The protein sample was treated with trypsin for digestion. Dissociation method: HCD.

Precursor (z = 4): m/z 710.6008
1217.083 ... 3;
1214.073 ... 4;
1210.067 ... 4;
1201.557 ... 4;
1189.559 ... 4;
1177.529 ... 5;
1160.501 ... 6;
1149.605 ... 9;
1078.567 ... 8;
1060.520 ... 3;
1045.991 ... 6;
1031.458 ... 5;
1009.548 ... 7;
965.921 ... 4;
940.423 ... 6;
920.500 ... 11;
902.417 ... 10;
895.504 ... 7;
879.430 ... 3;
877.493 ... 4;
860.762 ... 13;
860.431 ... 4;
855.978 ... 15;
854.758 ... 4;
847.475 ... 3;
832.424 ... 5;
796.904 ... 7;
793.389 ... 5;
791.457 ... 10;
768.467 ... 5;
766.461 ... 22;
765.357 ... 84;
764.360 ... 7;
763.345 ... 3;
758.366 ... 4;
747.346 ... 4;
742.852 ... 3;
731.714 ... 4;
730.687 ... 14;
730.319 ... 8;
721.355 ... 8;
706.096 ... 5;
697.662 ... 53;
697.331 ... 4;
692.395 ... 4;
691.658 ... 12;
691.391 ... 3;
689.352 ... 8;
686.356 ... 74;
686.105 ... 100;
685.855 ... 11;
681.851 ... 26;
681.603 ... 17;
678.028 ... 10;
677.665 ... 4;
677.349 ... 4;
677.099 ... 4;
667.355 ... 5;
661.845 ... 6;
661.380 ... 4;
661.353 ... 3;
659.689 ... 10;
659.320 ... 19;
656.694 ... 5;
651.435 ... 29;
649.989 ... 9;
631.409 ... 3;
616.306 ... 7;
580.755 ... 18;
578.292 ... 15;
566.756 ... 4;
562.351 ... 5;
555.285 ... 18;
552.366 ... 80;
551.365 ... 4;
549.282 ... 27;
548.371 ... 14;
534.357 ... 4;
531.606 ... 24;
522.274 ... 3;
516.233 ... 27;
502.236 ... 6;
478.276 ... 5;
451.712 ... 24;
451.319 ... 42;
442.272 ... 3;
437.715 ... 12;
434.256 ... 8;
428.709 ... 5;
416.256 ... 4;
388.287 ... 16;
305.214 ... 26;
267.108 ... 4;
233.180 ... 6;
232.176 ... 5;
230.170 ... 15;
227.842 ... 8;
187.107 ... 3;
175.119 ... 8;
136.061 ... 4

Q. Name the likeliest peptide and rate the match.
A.
1. [TMTpro]-EDTDHEEK[TMTpro]AS[Phospho]NEDVTK[TMTpro] (99%)

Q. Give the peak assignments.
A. internal-HE 267.108; intact tag 305.214; b1 434.256; y1 451.319; b5++ 451.712; b6++ 516.233; b8+++ 531.606; y2-H2O 534.357; b2 549.282; y2 552.366; b9+++ 555.285; internal-EK[TMTpro] 562.351; b7++ 580.755; y3 651.435; precursor-H3PO4++++ 686.105; precursor-H3PO4++++ isotope 686.356; internal-EEK[TMTpro] 691.391; precursor-H2O++++ 706.096; b13+++ 730.319; y13+++ 730.687; b4-H2O 747.346; b14+++ 763.345; b4 765.357; y4 766.461; y9-H3PO4++ 791.457; b8++ 796.904; b9++ 832.424; y10-H3PO4++ 855.978; y5-H2O 877.493; y5 895.504; b5 902.417; y11-H3PO4++ 920.500; y6 1009.548; b6 1031.458; b13-H3PO4++ 1045.991; y7-H3PO4 1078.567; y8-H3PO4 1149.605; b7 1160.501

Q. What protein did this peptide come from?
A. PC4 and SFRS1-interacting protein (PSIP1, O75475), residues 120 to 135.

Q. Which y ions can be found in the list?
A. y1, y2, y3, y4, y5, y6 and y13.

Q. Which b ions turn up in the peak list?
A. b1, b2, b4, b5, b6, b7, b8, b9, b13 and b14.

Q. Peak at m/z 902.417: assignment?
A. At m/z 902.417 the ion is b5, which denotes the first 5 residues (EDTDH), charge 1+.